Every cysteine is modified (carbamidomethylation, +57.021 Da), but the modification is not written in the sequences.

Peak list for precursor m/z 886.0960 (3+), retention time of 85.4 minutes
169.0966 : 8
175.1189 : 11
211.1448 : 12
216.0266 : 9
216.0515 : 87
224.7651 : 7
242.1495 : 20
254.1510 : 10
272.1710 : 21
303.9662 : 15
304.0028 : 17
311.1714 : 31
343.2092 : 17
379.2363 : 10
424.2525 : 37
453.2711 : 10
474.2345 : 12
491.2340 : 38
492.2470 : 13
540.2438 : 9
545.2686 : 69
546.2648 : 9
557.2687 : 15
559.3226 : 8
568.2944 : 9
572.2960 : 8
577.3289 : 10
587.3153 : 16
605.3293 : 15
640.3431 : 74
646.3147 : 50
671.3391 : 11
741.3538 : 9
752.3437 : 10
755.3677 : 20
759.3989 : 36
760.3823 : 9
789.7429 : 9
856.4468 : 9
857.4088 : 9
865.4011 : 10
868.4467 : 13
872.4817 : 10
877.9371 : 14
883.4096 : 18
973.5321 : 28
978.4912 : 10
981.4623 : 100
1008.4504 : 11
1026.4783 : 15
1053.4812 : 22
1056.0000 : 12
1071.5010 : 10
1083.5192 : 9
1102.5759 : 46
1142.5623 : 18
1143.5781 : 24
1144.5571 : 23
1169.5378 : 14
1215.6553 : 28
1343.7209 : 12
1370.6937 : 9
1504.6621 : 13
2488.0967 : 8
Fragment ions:
175.1189 → y1
242.1495 → b3
272.1710 → y2
343.2092 → y3
453.2711 → int(PIIE)
474.2345 → b5-H2O
491.2340 → y9++
492.2470 → b5
568.2944 → int(PIIED)
587.3153 → b6-H2O
605.3293 → b6
640.3431 → y6
755.3677 → y7
981.4623 → y9
1026.4783 → y21++
1169.5378 → y11
Candidate peptides:
1) GAIYSIPIIEDGGGGSSTPEDPAEAPR, probability 90%
Monoisotopic mass: 2655.2664 Da; Explained intensity: 32%; Bonds covered: 10 of 26; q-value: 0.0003; Taxon: Bos taurus; Observed mass: 2655.266 Da
Likely co-fragmented peptide: SLNNQIETLLTPEGSR, 2+, precursor 886.46. Ions: y5 545.2686, b5 557.2687, y6 646.3147, y7 759.3989, y8 872.4817, y9 973.5321, y10 1102.5759, y11 1215.6553, y12 1343.7209

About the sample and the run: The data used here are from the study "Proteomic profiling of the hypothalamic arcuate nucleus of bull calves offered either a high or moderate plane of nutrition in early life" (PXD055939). The sample was sourced from Bos taurus. The sample: material: hypothalamic arcuate nucleus. Proteins were cut into peptides with trypsin. Setup: Q Exactive HF, HCD.